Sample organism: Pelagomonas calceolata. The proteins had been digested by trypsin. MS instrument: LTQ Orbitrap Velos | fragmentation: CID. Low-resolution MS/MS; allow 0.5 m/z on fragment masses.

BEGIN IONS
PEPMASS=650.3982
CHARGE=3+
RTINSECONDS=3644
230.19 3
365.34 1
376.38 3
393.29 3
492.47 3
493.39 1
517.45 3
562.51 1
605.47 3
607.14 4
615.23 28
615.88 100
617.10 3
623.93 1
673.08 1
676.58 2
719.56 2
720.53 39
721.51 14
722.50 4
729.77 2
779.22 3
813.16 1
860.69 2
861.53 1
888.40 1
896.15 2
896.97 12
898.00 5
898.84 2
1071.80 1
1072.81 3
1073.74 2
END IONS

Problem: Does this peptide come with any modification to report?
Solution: Yes, specifically a TMT 6/10/11-plex tag on the N-terminus, a TMT 6/10/11-plex tag on K7 and a TMT 6/10/11-plex tag on K10.

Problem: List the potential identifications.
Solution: (tmt)-YVLDPVK(tmt)NWK(tmt)
Probability correct: 0.99
Alternative assignments: nothing close

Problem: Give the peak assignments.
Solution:
- 376.38: y1
- 517.45: y4++
- 615.88: y6++
- 393.29: b1
- 492.47: b2
- 605.47: b3
- 720.53: b4
- 493.39: b2 13C
- 721.51: b4 13C